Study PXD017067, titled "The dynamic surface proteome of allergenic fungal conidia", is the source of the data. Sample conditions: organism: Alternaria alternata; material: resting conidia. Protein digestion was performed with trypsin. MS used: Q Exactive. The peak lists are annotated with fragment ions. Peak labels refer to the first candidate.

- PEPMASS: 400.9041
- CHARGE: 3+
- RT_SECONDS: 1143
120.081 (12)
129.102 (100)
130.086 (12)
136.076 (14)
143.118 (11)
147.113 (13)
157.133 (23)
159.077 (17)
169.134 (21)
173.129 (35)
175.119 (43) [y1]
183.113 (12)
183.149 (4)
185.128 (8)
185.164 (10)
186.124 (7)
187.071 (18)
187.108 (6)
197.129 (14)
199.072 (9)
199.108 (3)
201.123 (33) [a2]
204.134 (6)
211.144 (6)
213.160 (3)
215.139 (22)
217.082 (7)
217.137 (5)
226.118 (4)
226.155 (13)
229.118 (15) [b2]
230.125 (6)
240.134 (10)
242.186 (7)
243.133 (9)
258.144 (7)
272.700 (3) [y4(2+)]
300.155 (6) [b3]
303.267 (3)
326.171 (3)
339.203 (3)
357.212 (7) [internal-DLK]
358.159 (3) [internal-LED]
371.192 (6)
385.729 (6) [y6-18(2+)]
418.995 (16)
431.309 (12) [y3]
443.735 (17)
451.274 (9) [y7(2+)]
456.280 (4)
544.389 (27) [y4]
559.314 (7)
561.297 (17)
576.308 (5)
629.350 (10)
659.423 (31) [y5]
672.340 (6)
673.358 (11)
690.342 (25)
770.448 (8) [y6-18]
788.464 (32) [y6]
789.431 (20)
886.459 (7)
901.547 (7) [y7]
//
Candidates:
  IDALEDLKKR (confidence 99%)
Modified residues: none; Calculated mass: 1199.6874 Da; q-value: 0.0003; Measured neutral mass: 1199.690 Da